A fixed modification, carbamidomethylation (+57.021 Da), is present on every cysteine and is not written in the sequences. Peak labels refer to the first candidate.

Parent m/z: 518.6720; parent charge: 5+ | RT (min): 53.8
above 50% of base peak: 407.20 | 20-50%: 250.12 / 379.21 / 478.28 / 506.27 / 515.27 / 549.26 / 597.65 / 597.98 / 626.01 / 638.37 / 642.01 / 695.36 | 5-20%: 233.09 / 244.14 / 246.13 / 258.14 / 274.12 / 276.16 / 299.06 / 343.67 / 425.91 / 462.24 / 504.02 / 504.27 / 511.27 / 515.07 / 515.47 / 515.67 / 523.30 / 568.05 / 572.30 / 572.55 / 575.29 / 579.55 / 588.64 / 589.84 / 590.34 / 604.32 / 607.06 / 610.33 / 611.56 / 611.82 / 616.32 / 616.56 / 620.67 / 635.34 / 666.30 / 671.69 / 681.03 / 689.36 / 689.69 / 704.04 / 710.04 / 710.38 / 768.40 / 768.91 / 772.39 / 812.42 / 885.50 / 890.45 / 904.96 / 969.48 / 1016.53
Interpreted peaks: 276.16: y2 +EK, 462.24: y3 +W, 549.26: y4 +S, 343.67: y5++ +H, 604.32: y14+++, 642.01: y15+++ +L, 695.36: y16+++ +C, 244.14: b2 +RS, 407.20: b3 +Y, 506.27: b4 +V, 666.30: b5 +C, 597.65: b14+++, 635.34: b15+++ +I, 681.03: b16+++ +H, 710.04: b17+++ +S, 258.14: y2-H2O, 379.21: a3, 478.28: a4, 515.07: prec-H2O^5, 515.27: prec-NH3^5, 246.13: internal SW-CO, 274.12: internal SW, 515.47: prec-NH3^5 iso1, 515.67: prec-NH3^5 iso2, 597.98: b14+++ iso1, 710.38: b17+++ iso1
Best match: RSYVCLTSLRRHFNIHSWEK - firm
Mods: only the fixed ones | Error: +2.1 ppm | Protein: Transcriptional regulator Kaiso (ZBTB33, Q86T24) | Residues: 501-520 | Organism: Homo sapiens

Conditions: The sample was obtained from Homo sapiens. Sample details: strain: U2OS; treatment: hydroxyurea; time: 24 h; extract: His10-SUMO-2 conjugate purification (denaturing). Digestion of the proteins employed trypsin. Method used for fragmentation: HCD.